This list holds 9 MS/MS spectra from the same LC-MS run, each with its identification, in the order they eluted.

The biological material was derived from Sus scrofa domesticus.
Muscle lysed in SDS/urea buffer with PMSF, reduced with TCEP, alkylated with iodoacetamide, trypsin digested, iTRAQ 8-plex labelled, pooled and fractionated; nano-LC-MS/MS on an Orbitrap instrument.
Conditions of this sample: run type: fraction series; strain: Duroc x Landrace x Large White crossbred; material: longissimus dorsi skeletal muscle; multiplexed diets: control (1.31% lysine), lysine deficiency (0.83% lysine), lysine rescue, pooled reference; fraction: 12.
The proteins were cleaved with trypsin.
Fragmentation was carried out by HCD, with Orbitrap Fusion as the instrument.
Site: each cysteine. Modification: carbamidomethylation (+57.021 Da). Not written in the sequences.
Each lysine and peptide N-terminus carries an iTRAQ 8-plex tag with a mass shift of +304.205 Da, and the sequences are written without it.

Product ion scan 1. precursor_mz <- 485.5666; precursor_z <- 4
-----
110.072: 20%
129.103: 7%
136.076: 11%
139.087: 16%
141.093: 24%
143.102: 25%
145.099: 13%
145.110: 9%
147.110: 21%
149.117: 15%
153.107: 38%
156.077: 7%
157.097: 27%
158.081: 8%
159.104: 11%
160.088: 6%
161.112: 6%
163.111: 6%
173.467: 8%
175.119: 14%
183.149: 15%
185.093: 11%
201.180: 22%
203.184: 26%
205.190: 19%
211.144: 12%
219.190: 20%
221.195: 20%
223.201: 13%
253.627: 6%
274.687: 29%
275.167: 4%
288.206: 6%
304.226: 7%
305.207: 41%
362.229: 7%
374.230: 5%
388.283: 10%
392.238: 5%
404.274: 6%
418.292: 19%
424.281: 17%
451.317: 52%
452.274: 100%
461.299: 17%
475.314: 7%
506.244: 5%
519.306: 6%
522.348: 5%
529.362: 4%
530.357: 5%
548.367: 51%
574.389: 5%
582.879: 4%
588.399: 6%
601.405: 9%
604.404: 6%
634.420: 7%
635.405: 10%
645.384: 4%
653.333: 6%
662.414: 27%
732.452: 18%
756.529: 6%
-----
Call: FPLLKPSPK
How sure: 0.99
Close rivals: none
Mods: only the fixed ones
Formula: C72[13C]21H155N20[15N]3O20
From protein: Isoleucine--tRNA ligase, mitochondrial (IARS2, A0A0B8RZH4)
Organism: Sus scrofa
Assigned peaks: 451.317 -> y1 +K; 548.367 -> y2 +P; 274.687 -> y2^2; 635.405 -> y3 +S; 732.452 -> y4 +P; 582.879 -> y5^2 +K; 452.274 -> b1 +F; 662.414 -> b3 +PL; 604.404 -> b5^2 +LK; 530.357 -> y2-18; 424.281 -> a1; 634.420 -> a3; 756.529 -> int. PLLK

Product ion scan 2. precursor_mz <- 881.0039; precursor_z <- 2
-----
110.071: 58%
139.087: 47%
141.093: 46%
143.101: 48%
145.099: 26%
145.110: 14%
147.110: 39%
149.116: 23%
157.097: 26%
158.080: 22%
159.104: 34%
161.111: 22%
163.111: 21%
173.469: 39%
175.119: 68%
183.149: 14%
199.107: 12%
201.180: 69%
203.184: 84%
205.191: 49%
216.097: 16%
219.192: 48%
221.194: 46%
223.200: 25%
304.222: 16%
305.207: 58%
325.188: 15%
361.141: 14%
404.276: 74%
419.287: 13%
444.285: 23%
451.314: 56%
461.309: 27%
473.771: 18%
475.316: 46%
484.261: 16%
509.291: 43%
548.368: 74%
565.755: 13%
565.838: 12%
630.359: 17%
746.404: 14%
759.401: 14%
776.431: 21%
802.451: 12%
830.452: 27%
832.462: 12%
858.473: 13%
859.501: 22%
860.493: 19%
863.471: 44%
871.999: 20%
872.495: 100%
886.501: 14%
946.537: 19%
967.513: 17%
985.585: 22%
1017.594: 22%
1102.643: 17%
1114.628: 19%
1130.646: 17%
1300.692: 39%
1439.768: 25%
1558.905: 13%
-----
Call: RWEVAALQSQLR
How sure: 0.99
Close rivals: none
Mods: only the fixed ones
Formula: C71[13C]7H129N24[15N]O21
Assigned peaks: 175.119 -> y1 +R; 886.501 -> y8; 985.585 -> y9 +V; 1114.628 -> y10 +E; 1300.692 -> y11 +W; 461.309 -> b1 +R; 776.431 -> b3 +WE; 946.537 -> b5 +VA; 1017.594 -> b6 +A; 509.291 -> b6^2; 1130.646 -> b7 +L; 565.838 -> b7^2; 630.359 -> b2-17; 759.401 -> b3-17; 858.473 -> b4-17; 871.999 -> precursor-18^2; 872.495 -> precursor-17^2

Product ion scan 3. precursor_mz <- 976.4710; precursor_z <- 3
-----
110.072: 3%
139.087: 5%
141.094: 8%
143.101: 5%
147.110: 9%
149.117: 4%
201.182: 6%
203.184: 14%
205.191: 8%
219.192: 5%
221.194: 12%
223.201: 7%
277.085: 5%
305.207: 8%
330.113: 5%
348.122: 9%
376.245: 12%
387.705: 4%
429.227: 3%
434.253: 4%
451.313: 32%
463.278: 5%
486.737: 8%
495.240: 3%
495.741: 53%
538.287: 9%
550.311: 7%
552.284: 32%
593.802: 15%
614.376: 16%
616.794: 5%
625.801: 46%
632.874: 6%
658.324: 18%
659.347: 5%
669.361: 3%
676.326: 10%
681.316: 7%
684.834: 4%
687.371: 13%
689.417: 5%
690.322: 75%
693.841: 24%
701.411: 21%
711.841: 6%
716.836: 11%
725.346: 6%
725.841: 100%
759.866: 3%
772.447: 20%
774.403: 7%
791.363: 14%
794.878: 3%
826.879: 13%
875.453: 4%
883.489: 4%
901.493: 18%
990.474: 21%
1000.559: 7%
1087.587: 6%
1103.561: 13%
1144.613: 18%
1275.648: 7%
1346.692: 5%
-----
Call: ASSHSTDLM[+15.9949]EAMAMGSVEASYK
How sure: 0.99
Close rivals: none
Mods: oxidation on M9
Formula: C108[13C]14H199N31[15N]2O43S3
From protein: Multifunctional fusion protein (PKM, A0A8D0Y5R0)
Organism: Sus scrofa
Assigned peaks: 451.313 -> y1 +K; 614.376 -> y2 +Y; 701.411 -> y3 +S; 772.447 -> y4 +A; 901.493 -> y5 +E; 1000.559 -> y6 +V; 1087.587 -> y7 +S; 1144.613 -> y8 +G; 1275.648 -> y9 +M; 1346.692 -> y10 +A; 376.245 -> b1 +A; 463.278 -> b2 +S; 550.311 -> b3 +S; 687.371 -> b4 +H; 774.403 -> b5 +S; 387.705 -> b5^2; 875.453 -> b6 +T; 990.474 -> b7 +D; 495.741 -> b7^2; 1103.561 -> b8 +L; 552.284 -> b8^2; 625.801 -> b9^2 +M[+15.9949]; 690.322 -> b10^2 +E; 725.841 -> b11^2 +A; 791.363 -> b12^2 +M; 826.879 -> b13^2 +A; 669.361 -> b4-18; 429.227 -> b6-18^2; 486.737 -> b7-18^2; 616.794 -> b9-18^2; 681.316 -> b10-18^2; 716.836 -> b11-18^2; 277.085 -> int. M[+15.9949]E; 330.113 -> int. M[+15.9949]EA-18; 348.122 -> int. M[+15.9949]EA; 110.072 -> immonium H

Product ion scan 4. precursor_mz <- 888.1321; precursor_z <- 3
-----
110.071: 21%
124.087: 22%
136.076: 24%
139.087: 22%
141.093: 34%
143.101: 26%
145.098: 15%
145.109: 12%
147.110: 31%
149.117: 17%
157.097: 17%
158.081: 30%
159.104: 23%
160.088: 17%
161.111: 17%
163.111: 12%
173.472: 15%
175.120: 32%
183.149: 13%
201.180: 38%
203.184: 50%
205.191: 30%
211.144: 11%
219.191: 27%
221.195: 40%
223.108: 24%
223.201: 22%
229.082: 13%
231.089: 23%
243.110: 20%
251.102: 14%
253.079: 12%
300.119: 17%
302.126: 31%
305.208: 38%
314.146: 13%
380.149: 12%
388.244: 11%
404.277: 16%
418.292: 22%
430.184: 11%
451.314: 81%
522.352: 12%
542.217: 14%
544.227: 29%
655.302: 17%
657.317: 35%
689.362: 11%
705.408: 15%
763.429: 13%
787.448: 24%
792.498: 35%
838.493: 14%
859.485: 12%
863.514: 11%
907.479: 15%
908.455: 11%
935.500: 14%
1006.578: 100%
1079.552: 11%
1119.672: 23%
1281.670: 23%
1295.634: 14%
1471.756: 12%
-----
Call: LGSTEDTATDFQTQAPLMK
How sure: 0.90
Close rivals: none
Mods: only the fixed ones
Formula: C101[13C]14H188N28[15N]2O39S
Assigned peaks: 451.314 -> y1 +K; 792.498 -> y4 +PLM; 418.292 -> b1 +L; 907.479 -> b6; 1079.552 -> b8 +TA; 1295.634 -> b10 +TD; 388.244 -> y4-17^2

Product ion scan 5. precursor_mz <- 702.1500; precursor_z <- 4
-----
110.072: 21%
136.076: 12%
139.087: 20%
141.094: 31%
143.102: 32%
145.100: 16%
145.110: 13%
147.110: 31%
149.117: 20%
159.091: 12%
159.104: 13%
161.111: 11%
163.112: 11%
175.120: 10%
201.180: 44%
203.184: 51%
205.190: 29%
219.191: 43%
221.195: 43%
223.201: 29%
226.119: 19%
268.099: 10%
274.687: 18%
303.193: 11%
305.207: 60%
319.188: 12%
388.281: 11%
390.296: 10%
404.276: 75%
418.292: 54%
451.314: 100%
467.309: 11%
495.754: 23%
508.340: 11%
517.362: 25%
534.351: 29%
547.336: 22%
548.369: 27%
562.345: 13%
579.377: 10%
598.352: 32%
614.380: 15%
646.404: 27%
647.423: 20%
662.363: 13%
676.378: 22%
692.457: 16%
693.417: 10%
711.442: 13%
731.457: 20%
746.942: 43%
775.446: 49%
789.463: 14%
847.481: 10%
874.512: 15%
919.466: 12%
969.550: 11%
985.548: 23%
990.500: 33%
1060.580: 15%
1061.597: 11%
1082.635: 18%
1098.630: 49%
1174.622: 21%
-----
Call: VLEEVADKPQTEFLM[+15.9949]K
How sure: 0.99
Close rivals: none
Mods: oxidation on M15
Formula: C105[13C]21H209N28[15N]3O37S
Assigned peaks: 451.314 -> y1 +K; 598.352 -> y2 +M[+15.9949]; 711.442 -> y3 +L; 404.276 -> b1 +V; 517.362 -> b2 +L; 646.404 -> b3 +E; 775.446 -> b4 +E; 874.512 -> b5 +V; 1060.580 -> b7 +AD; 746.942 -> b8^2 +K; 534.351 -> y2-64

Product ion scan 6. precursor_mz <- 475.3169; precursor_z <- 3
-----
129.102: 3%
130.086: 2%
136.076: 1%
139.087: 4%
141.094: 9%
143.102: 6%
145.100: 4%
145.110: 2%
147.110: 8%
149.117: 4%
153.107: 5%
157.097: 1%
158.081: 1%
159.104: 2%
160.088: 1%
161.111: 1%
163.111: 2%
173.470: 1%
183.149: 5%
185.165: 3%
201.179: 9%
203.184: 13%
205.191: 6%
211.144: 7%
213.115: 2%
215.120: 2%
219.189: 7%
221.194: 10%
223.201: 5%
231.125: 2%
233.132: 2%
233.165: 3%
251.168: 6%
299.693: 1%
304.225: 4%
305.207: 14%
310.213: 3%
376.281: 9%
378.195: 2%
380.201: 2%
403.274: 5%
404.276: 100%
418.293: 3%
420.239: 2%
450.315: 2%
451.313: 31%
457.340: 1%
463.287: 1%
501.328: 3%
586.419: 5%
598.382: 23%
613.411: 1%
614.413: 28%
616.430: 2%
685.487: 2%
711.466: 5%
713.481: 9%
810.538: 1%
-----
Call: VPLVIFK
How sure: 0.99
Close rivals: none
Mods: only the fixed ones
Formula: C56[13C]14H118N14[15N]2O14
Assigned peaks: 451.313 -> y1 +K; 598.382 -> y2 +F; 299.693 -> y2^2; 711.466 -> y3 +I; 810.538 -> y4 +V; 404.276 -> b1 +V; 501.328 -> b2 +P; 614.413 -> b3 +L; 713.481 -> b4 +V; 376.281 -> a1; 586.419 -> a3; 685.487 -> a4; 183.149 -> int. PL-28; 211.144 -> int. PL; 310.213 -> int. PLV

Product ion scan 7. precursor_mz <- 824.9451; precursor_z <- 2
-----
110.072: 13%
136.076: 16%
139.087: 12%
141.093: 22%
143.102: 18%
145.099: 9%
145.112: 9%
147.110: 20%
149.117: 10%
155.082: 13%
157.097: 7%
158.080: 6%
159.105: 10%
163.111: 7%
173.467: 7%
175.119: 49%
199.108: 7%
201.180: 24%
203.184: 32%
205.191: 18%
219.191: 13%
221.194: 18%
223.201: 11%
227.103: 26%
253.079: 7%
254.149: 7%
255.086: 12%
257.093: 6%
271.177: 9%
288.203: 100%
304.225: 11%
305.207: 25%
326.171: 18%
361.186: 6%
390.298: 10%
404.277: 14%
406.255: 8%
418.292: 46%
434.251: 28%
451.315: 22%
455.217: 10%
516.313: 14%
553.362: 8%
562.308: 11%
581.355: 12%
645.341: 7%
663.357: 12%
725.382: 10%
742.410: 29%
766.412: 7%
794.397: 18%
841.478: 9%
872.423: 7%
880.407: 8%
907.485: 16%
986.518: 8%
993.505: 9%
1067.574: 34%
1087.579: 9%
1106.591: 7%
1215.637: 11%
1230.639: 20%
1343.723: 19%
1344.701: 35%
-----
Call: EQTMLPELDLR
How sure: 0.99
Close rivals: none
Mods: only the fixed ones
Formula: C64[13C]7H121N18[15N]O23S
Assigned peaks: 175.119 -> y1 +R; 288.203 -> y2 +L; 516.313 -> y4 +LD; 742.410 -> y6 +PE; 986.518 -> y8 +ML; 1087.579 -> y9 +T; 1215.637 -> y10 +Q; 434.251 -> b1 +E; 562.308 -> b2 +Q; 663.357 -> b3 +T; 794.397 -> b4 +M; 907.485 -> b5 +L; 271.177 -> y2-17; 725.382 -> y6-17; 645.341 -> b3-18; 406.255 -> a1

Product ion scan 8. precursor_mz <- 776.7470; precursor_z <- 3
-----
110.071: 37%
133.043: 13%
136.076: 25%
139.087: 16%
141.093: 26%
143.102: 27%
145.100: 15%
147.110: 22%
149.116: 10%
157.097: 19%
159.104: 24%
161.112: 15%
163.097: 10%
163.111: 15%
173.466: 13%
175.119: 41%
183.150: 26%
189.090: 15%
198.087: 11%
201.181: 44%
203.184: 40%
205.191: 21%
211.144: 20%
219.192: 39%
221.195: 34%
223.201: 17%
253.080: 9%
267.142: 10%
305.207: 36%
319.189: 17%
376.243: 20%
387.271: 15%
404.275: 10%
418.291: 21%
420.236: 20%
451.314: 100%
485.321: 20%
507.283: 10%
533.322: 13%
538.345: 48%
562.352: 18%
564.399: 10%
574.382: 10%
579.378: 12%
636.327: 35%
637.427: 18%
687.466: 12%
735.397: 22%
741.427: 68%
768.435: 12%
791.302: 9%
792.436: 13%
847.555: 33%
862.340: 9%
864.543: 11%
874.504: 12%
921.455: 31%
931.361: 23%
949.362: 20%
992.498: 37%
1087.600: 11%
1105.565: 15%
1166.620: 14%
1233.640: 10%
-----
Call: AMEVGEALCTDPLVSK
How sure: 0.99
Close rivals: none
Mods: only the fixed ones
Formula: C86[13C]14H170N24[15N]2O32S2
Assigned peaks: 451.314 -> y1 +K; 538.345 -> y2 +S; 637.427 -> y3 +V; 847.555 -> y5 +PL; 376.243 -> b1 +A; 507.283 -> b2 +M; 636.327 -> b3 +E; 735.397 -> b4 +V; 792.436 -> b5 +G; 921.455 -> b6 +E; 992.498 -> b7 +A; 1105.565 -> b8 +L; 133.043 -> immonium C(cam)

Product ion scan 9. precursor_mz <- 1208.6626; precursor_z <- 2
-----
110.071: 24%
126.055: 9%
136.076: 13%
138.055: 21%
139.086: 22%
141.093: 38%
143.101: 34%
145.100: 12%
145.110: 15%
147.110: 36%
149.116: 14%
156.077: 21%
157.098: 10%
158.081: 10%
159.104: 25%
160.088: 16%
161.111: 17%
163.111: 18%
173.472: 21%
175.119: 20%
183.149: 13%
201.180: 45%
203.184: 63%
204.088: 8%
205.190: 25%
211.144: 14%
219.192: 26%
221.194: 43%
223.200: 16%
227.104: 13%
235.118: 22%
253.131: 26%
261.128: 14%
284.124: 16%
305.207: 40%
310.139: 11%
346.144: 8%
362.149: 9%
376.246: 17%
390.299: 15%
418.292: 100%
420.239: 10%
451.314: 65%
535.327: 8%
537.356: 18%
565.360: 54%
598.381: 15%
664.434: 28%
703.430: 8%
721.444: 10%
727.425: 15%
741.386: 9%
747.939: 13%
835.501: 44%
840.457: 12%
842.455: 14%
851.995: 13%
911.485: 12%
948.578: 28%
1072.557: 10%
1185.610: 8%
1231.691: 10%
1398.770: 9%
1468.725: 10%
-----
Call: LFVGNLPADITEDEFK
How sure: 0.99
Close rivals: none
Mods: only the fixed ones
Formula: C97[13C]14H174N24[15N]2O33
Assigned peaks: 451.314 -> y1 +K; 598.381 -> y2 +F; 727.425 -> y3 +E; 842.455 -> y4 +D; 1072.557 -> y6 +TE; 1185.610 -> y7 +I; 1468.725 -> y10 +PAD; 418.292 -> b1 +L; 565.360 -> b2 +F; 664.434 -> b3 +V; 721.444 -> b4 +G; 835.501 -> b5 +N; 948.578 -> b6 +L; 1231.691 -> b9 +PAD; 703.430 -> b4-18; 390.299 -> a1; 537.356 -> a2; 284.124 -> int. PAD